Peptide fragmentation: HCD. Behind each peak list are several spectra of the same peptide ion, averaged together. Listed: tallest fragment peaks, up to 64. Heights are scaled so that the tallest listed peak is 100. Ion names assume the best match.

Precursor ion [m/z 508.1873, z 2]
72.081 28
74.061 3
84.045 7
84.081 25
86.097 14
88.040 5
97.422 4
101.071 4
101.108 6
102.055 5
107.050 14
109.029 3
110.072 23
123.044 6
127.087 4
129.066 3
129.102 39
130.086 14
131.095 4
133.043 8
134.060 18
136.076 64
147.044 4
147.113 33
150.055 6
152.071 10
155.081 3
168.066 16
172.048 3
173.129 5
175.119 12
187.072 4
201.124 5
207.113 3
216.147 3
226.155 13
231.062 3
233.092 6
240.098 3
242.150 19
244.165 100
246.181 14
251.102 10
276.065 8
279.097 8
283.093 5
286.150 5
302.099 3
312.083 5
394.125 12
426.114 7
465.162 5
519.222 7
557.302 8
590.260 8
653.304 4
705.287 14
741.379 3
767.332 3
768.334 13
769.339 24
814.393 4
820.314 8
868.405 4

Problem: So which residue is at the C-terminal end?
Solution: Residue: lysine (K).

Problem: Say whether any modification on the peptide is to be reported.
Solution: Yes, the peptide carries dioxidation on Y1 and carbamidomethylation on C5.

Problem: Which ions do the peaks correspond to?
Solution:
mz,ion
147.113,y1 +K
244.165,y2 +P
519.222,y4 +C[+57.0215]D
590.260,y5 +A
705.287,y6 +D
820.314,y7 +D
426.114,b3 +Y[+31.9898]DD
129.102,y1-H2O
130.086,y1-NH3
226.155,y2-H2O
168.066,a1
283.093,a2
302.099,internal DDA
84.081,imm K-NH3
88.040,imm D
101.108,imm K
133.043,imm C(cam)
136.076,imm Y

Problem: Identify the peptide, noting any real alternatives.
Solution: Y[+31.9898]DDAC[+57.0215]DPK, probability 0.99

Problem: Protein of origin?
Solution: Leu/Ile/Val-binding protein (livJ, P0AD96), residues 72 to 79; the same sequence is also encoded elsewhere (other genes: 1).

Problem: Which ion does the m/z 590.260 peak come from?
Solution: Ion: y5. m/z: 590.260. Corresponds to the last 5 residues (ACDPK), charge 1+.

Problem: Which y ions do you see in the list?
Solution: y1, y2, y4, y5, y6 and y7.

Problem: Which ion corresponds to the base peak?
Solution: Peak at m/z 244.165, assigned y2: the last 2 residues (PK), charge 1+.